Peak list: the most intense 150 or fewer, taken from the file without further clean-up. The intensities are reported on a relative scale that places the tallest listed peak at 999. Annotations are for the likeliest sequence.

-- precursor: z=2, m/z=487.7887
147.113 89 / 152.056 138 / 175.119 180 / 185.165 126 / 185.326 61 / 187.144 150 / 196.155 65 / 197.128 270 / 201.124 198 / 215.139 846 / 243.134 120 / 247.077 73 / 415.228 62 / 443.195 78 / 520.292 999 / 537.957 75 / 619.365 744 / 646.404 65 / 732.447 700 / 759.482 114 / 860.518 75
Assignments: 175.119 y1+ +R | 520.292 y4+ +TML | 619.365 y5+ +V | 732.447 y6+ +I | 243.134 b2+ +EI | 215.139 a2+ | 201.124 internal VT
ID: EIIVTMLR
Chance of being right: 75%
Other candidates: IELVTMLR (prob. 20%)
More than one peptide fits the precursor and some of the fragments.

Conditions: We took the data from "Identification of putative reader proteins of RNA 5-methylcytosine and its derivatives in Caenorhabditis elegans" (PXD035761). Derived from Caenorhabditis elegans. Conditions of this sample: material: whole worm lysate, RNA bait pulldown; time: gravid adult; medium: NGM plates with E. coli HB101. Digestion protease: trypsin. The instrument was Q Exactive. The peak lists were processed by MaxQuant, which moves fragments of known charge to their 1+ m/z.